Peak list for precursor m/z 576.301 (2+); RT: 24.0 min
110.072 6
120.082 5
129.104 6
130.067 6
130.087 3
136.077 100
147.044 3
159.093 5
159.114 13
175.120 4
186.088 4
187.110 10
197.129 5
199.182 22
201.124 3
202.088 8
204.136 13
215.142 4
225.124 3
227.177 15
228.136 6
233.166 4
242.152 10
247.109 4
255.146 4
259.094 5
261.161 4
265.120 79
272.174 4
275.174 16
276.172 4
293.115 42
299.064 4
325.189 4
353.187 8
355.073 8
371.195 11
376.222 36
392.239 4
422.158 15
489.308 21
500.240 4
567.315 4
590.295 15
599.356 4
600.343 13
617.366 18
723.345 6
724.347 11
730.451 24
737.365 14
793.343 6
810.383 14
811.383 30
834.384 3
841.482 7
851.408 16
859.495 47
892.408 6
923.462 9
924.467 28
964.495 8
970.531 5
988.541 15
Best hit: YEELQITAGK
Probability correct: 85%
Also possible: something else, 15%
Explained intensity: 62% | Cleavages seen: 8 of 9 | Order not shown by the fragments: G9-K10
Explained peaks:
imm(Y)	136.077
a2+	265.120
y8+	859.495
b2+	293.115
y4+	376.222
y7+	730.451
y5+	489.308
y6+	617.366
y3+	275.174
b3+	422.158
y9+	988.541
y2+	204.136
y6-NH3+	600.343
int. ELQ	371.195
int. LQ	242.152
y2-NH3+	187.110
int. ELQ-H2O	353.187
y8-H2O+	841.482
y1-H2O+	129.104
int. IT-H2O	197.129
int. EE	259.094
y9-H2O+	970.531
y6-H2O+	599.356
int. IT	215.142
int. EELQ	500.240
y1-NH3+	130.087

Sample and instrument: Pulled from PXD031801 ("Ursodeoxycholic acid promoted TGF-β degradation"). The sample comes from Mus musculus. Protease: trypsin. Mass spectrometer Orbitrap Fusion Lumos, fragmentation HCD.